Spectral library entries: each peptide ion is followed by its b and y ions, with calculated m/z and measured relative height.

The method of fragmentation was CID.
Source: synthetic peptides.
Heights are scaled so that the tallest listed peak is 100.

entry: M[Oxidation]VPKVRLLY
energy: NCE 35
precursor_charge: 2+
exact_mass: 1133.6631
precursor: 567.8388
peak_mz,relative abundance,ion
182.081,8,y1+
247.111,14,b2+
286.167,1,b5++
295.165,3,y2+
332.213,1,y5++
344.164,1,b3+
364.218,3,b6++
396.261,1,y6++
408.249,1,y3+
420.760,3,b7++
444.787,99,y7++
472.259,2,b4+
477.302,29,b8++
494.321,4,y8++
564.350,1,y4+
571.327,1,b5+
663.419,11,y5+
727.428,2,b6+
791.514,4,y6+
840.512,4,b7+
888.567,100,y7+
953.596,10,b8+
987.635,1,y8+

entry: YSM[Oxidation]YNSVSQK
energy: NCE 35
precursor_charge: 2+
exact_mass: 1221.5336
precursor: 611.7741
peak_mz,relative abundance,ion
251.103,12,b2+
275.171,7,y2+
362.203,85,y3+
398.138,26,b3+
461.272,21,y4+
486.726,84,y8++
530.242,29,y9++
548.304,46,y5+
561.201,20,b4+
662.347,55,y6+
675.244,12,b5+
762.276,6,b6+
825.410,100,y7+
861.345,21,b7+
948.377,7,b8+
972.445,44,y8+
1059.478,22,y9+
1076.435,10,b9+

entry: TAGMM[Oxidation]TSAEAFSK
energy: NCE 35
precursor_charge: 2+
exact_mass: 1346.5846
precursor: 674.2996
peak_mz,relative abundance,ion
230.114,12,b3+
234.145,18,y2+
361.154,6,b4+
370.185,1,y7++
381.213,26,y3+
452.250,36,y4+
494.226,21,y9++
508.189,15,b5+
559.746,23,y10++
581.293,27,y5+
588.257,93,y11++
609.237,9,b6+
623.776,21,y12++
652.330,39,y6+
696.269,3,b7+
739.362,66,y7+
767.306,4,b8+
840.410,100,y8+
896.349,11,b9+
967.386,11,b10+
987.445,56,y9+
1114.454,18,b11+
1118.486,9,y10+
1175.507,59,y11+
1201.486,4,b12+
1246.544,1,y12+

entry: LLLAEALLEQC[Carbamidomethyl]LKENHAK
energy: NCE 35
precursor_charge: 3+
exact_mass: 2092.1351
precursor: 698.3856
peak_mz,relative abundance,ion
218.150,1,y2+
227.175,6,b2+
235.130,1,y4++
340.259,4,b3+
355.209,1,y3+
363.698,1,y6++
411.297,3,b4+
420.240,1,y7++
469.252,1,y4+
500.256,1,y8++
540.339,3,b5+
564.285,4,y9++
598.294,2,y5+
611.376,4,b6+
628.806,11,y10++
685.348,13,y11++
724.460,4,b7+
726.389,1,y6+
741.890,10,y12++
748.431,1,b13++
777.409,15,y13++
812.953,1,b14++
837.544,3,b8+
839.473,1,y7+
841.930,28,y14++
877.449,41,y15++
933.991,100,y16++
938.503,1,b16++
966.587,1,b9+
990.533,5,y17++
999.504,1,y8+
1094.646,1,b10+
1127.563,1,y9+
1254.676,1,b11+
1256.605,1,y10+
1369.689,1,y11+
1495.855,1,b13+

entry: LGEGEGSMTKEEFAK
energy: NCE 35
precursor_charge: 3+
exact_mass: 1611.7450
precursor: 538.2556
peak_mz,relative abundance,ion
171.113,5,b2+
218.150,1,y2+
300.155,3,b3+
312.155,1,y5++
357.177,1,b4+
365.218,1,y3+
376.203,1,y6++
426.727,1,y7++
486.219,1,b5+
492.247,2,y8++
494.261,1,y4+
560.253,1,b11++
564.274,13,y10++
623.304,1,y5+
624.774,1,b12++
628.795,5,y11++
630.273,1,b7+
657.306,45,y12++
698.308,1,b13++
721.827,70,y13++
750.338,100,y14++
751.398,19,y6+
761.313,1,b8+
852.446,1,y7+
862.361,1,b9+
983.487,1,y8+
990.456,1,b10+
1127.540,1,y10+

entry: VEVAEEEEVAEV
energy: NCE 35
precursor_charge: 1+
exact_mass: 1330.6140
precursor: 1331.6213
peak_mz,relative abundance,ion
528.266,1,b5+
546.277,1,y5+
657.309,2,b6+
675.320,1,y6+
786.352,11,b7+
804.362,2,y7+
915.394,27,b8+
933.405,1,y8+
1004.442,1,y9+
1014.463,65,b9+
1085.500,59,b10+
1103.510,1,y10+
1214.542,100,b11+
1232.553,2,y11+

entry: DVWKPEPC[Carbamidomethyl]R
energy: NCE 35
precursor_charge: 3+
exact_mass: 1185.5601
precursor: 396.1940
peak_mz,relative abundance,ion
175.119,1,y1+
215.103,10,b2+
216.605,2,y3++
281.126,1,y4++
313.668,1,b5++
329.652,1,y5++
335.150,1,y2+
378.190,1,b6++
401.182,1,b3+
432.202,1,y3+
486.740,100,y7++
506.731,1,b8++
529.277,1,b4+
536.274,1,y8++
561.245,1,y4+
658.298,2,y5+
755.372,1,b6+

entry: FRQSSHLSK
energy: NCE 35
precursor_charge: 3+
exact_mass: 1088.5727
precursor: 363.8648
peak_mz,relative abundance,ion
147.113,28,y1+
174.118,2,y3++
216.621,6,b3++
234.145,17,y2+
242.648,26,y4++
260.137,7,b4++
286.164,41,y5++
303.653,10,b5++
304.177,11,b2+
347.229,100,y3+
372.183,37,b6++
393.709,8,y7++
428.725,42,b7++
432.235,13,b3+
471.759,8,y8++
472.241,43,b8++
484.288,20,y4+
519.267,11,b4+
571.320,2,y5+
606.299,16,b5+
658.352,3,y6+
743.358,8,b6+

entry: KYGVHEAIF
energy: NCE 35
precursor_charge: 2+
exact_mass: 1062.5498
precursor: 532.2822
peak_mz,relative abundance,ion
166.086,4,y1+
224.631,1,b4++
279.170,6,y2+
292.166,1,b2+
293.161,1,b5++
349.187,3,b3+
350.207,1,y3+
357.682,2,b6++
386.703,1,y7++
393.201,27,b7++
448.255,4,b4+
449.743,100,b8++
468.235,1,y8++
479.250,2,y4+
585.314,5,b5+
616.309,5,y5+
714.357,4,b6+
715.377,1,y6+
772.399,3,y7+
785.394,19,b7+
898.478,12,b8+
935.462,7,y8+